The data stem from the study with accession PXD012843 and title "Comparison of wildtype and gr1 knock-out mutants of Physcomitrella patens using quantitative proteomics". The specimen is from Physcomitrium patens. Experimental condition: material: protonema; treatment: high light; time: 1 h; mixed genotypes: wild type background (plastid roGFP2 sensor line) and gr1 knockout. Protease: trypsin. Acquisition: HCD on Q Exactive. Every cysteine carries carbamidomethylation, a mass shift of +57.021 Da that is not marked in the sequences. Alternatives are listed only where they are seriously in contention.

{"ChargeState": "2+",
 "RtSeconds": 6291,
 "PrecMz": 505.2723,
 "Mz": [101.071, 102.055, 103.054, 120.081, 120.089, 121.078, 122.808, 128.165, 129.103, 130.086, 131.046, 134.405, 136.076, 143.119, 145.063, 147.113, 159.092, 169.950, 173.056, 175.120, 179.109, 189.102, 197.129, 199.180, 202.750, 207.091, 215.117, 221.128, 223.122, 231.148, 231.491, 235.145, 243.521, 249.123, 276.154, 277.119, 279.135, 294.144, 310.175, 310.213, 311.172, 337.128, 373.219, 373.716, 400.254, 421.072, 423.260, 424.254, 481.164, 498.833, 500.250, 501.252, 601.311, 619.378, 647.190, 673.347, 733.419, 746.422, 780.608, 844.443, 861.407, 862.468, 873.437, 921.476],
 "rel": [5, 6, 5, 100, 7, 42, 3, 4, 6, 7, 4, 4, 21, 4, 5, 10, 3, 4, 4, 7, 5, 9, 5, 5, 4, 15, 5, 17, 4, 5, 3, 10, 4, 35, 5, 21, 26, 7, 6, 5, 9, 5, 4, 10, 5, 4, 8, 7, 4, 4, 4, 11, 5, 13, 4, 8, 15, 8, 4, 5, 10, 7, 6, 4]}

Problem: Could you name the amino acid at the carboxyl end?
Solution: Lysine, K.

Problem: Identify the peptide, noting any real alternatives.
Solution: FENPVLYK
Assignment confidence: 99%

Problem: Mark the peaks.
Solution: 120.081 = immonium F, 249.123 = a2, 136.076 = immonium Y, 277.119 = b2, 733.419 = y6, 619.378 = y5, 147.113 = y1, 311.172 = NPV internal, 423.260 = y3, 424.254 = NPVL internal, 130.086 = y1-NH3, 862.468 = y7, 102.055 = immonium E, 129.103 = y1-H2O, 310.175 = y2, 844.443 = y7-H2O, 197.129 = PV internal, 310.213 = PVL internal

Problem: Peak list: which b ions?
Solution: b2.